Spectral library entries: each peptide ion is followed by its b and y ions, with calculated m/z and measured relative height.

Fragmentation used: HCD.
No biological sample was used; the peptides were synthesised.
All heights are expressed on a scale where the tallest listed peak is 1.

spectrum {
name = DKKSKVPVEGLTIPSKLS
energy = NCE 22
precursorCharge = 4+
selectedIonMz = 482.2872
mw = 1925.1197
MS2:
(106.050,0.020) "y1"
(266.160,0.710) "y5^2"
(322.703,0.020) "y6^2"
(347.229,0.020) "y3"
(428.250,0.060) "b12^3"
(434.261,0.040) "y4"
(531.314,0.830) "y5"
(534.806,0.020) "b10^2"
(591.348,0.110) "b11^2"
(641.872,1.000) "b12^2"
(644.398,0.010) "y6"
(686.420,0.010) "b6"
(698.414,0.210) "b13^2"
}

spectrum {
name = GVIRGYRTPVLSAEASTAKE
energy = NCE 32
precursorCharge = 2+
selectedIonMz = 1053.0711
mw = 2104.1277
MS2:
(276.155,0.120) "y2"
(347.193,0.060) "y3"
(426.282,0.100) "b4"
(448.240,0.040) "y4"
(483.304,0.020) "b5"
(535.272,0.050) "y5"
(606.309,0.060) "y6"
(646.367,0.020) "b6"
(650.380,0.020) "b12^2"
(685.899,0.020) "b13^2"
(735.352,0.020) "y7"
(750.420,0.280) "b14^2"
(785.939,0.060) "b15^2"
(802.468,0.030) "b7"
(806.389,0.020) "y8"
(829.455,0.050) "b16^2"
(879.979,0.090) "b17^2"
(893.421,0.040) "y9"
(915.497,0.080) "b18^2"
(918.484,0.020) "y17^2"
(975.026,0.010) "y18^2"
(979.545,1.000) "b19^2"
(1006.505,0.020) "y10"
(1202.626,0.060) "y12"
(1303.674,0.020) "y13"
(1499.833,0.010) "b14"
(1679.860,0.030) "y16"
}

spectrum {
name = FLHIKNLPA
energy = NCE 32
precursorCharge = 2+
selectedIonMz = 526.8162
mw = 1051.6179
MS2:
(187.108,1.000) "y2"
(261.160,0.040) "b2"
(300.192,0.030) "y3"
(377.224,0.010) "b6^2"
(396.740,0.400) "y7^2"
(398.219,0.290) "b3"
(433.766,0.040) "b7^2"
(453.282,0.070) "y8^2"
(482.292,0.030) "b8^2"
(511.303,0.100) "b4"
(542.330,0.080) "y5"
(639.398,0.040) "b5"
(655.414,0.080) "y6"
(753.441,0.100) "b6"
(792.473,0.110) "y7"
(866.525,0.300) "b7"
}

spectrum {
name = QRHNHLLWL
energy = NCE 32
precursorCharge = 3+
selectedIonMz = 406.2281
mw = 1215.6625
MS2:
(132.102,0.260) "y1"
(268.638,0.010) "b4^2"
(285.167,0.040) "b2"
(318.181,0.030) "y2"
(337.168,1.000) "b5^2"
(393.710,0.490) "b6^2"
(422.226,0.050) "b3"
(450.252,0.100) "b7^2"
(536.269,0.170) "b4"
(673.328,0.370) "b5"
(786.412,0.040) "b6"
(899.496,0.040) "b7"
}

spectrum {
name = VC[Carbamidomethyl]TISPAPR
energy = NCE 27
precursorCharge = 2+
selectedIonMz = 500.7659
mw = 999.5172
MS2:
(175.119,0.050) "y1"
(260.106,0.400) "b2"
(264.150,0.010) "y5^2"
(343.209,0.010) "y3"
(361.154,0.130) "b3"
(440.262,0.300) "y4"
(451.232,0.170) "y8^2"
(474.238,0.020) "b4"
(527.294,0.500) "y5"
(640.378,0.320) "y6"
(741.425,1.000) "y7"
(901.456,0.080) "y8"
}

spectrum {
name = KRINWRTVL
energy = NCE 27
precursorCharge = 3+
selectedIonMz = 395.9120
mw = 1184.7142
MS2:
(132.102,1.000) "y1"
(231.170,0.045) "y2"
(285.203,0.030) "b2"
(398.287,0.045) "b3"
(427.759,0.167) "b6^2"
(478.283,0.409) "b7^2"
(488.319,0.242) "y4"
(512.330,0.061) "b4"
(527.817,0.651) "b8^2"
(529.317,0.500) "y8^2"
(674.398,0.273) "y5"
(698.410,0.030) "b5"
(788.441,0.106) "y6"
(901.525,0.061) "y7"
}

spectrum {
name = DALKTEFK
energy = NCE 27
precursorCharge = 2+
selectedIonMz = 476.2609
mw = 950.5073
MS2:
(147.113,0.380) "y1"
(187.071,0.460) "b2"
(294.181,1.000) "y2"
(300.155,0.130) "b3"
(326.687,0.070) "y5^2"
(383.229,0.560) "y6^2"
(418.747,0.610) "y7^2"
(423.224,0.050) "y3"
(428.250,0.050) "b4"
(524.271,0.540) "y4"
(529.298,0.060) "b5"
(652.366,0.630) "y5"
(658.341,0.360) "b6"
(765.451,0.360) "y6"
(805.409,0.090) "b7"
}

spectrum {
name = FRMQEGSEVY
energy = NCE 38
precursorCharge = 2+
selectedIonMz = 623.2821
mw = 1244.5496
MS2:
(182.081,0.530) "y1"
(281.150,0.110) "y2"
(304.177,0.090) "b2"
(346.663,0.010) "b5^2"
(375.174,0.010) "b6^2"
(435.217,0.060) "b3"
(563.276,0.110) "b4"
(692.318,0.160) "b5"
(749.340,0.150) "b6"
(836.372,0.210) "b7"
(965.415,1.000) "b8"
(1064.483,0.050) "b9"
}

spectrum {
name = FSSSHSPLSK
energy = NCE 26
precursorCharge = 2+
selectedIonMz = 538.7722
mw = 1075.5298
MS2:
(147.113,0.340) "y1"
(234.145,0.470) "y2"
(235.108,0.380) "b2"
(334.690,0.060) "y6^2"
(347.229,0.030) "y3"
(378.206,0.180) "y7^2"
(409.172,0.020) "b4"
(421.722,0.940) "y8^2"
(444.282,0.360) "y4"
(465.238,1.000) "y9^2"
(531.314,0.540) "y5"
(546.231,0.290) "b5"
(633.263,0.270) "b6"
(668.373,0.400) "y6"
(730.315,0.020) "b7"
(755.405,0.310) "y7"
(842.437,0.740) "y8"
(843.400,0.590) "b8"
(929.469,0.340) "y9"
(930.432,0.340) "b9"
}

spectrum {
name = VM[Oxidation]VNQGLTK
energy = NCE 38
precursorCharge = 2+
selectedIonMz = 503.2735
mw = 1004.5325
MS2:
(147.113,0.720) "y1"
(247.111,1.000) "b2"
(248.160,0.910) "y2"
(346.180,0.060) "b3"
(361.245,0.230) "y3"
(418.266,0.730) "y4"
(460.222,0.040) "b4"
(546.325,0.370) "y5"
(645.302,0.020) "b6"
(660.367,0.970) "y6"
(759.436,0.960) "y7"
(906.471,0.160) "y8"
}

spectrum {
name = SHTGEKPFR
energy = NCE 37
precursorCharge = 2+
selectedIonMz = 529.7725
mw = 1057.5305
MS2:
(175.119,0.280) "y1"
(225.098,1.000) "b2"
(322.187,0.020) "y2"
(326.146,0.100) "b3"
(417.727,0.030) "y7^2"
(419.240,0.170) "y3"
(442.717,0.030) "b8^2"
(486.257,0.060) "y8^2"
(547.335,0.250) "y4"
(676.378,0.040) "y5"
(733.399,0.440) "y6"
(834.447,0.770) "y7"
}

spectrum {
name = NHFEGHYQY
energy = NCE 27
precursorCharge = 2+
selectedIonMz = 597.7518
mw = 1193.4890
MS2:
(182.081,0.070) "y1"
(252.109,0.930) "b2"
(310.140,0.260) "y2"
(361.654,0.290) "b6^2"
(399.178,0.190) "b3"
(443.186,0.380) "b7^2"
(472.201,0.020) "y7^2"
(473.203,0.110) "y3"
(507.215,1.000) "b8^2"
(528.220,0.100) "b4"
(540.730,0.290) "y8^2"
(585.242,0.080) "b5"
(610.262,0.060) "y4"
(667.283,0.120) "y5"
(722.300,0.560) "b6"
(796.326,0.170) "y6"
(885.364,0.420) "b7"
(943.394,0.690) "y7"
(1013.422,0.030) "b8"
}

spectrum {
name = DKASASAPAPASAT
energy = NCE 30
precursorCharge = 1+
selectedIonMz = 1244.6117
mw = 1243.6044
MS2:
(244.129,0.030) "b2"
(315.166,0.030) "b3"
(402.198,0.060) "b4"
(446.225,0.950) "y5"
(473.235,0.150) "b5"
(517.262,0.050) "y6"
(560.267,0.080) "b6"
(614.314,1.000) "y7"
(631.305,0.420) "b7"
(685.352,0.250) "y8"
(728.357,0.090) "b8"
(772.384,0.060) "y9"
(799.394,0.620) "b9"
(967.484,0.160) "b11"
(1054.516,0.090) "b12"
(1125.553,0.170) "b13"
(1129.585,0.040) "y13"
}

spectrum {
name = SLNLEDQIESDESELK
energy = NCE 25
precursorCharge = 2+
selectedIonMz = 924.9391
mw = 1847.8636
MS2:
(147.113,0.154) "y1"
(201.123,0.269) "b2"
(260.197,0.205) "y2"
(315.166,0.705) "b3"
(389.239,0.038) "y3"
(428.250,0.308) "b4"
(476.271,0.192) "y4"
(557.293,0.282) "b5"
(605.314,0.115) "y5"
(672.320,0.077) "b6"
(720.341,0.167) "y6"
(767.860,0.064) "y13^2"
(800.378,0.128) "b7"
(807.373,0.539) "y7"
(824.881,0.231) "y14^2"
(913.463,0.167) "b8"
(936.416,1.000) "y8"
(1042.505,0.103) "b9"
(1049.500,0.461) "y9"
(1177.558,0.167) "y10"
(1292.585,0.718) "y11"
(1373.607,0.026) "b12"
(1421.628,0.564) "y12"
(1534.712,0.192) "y13"
}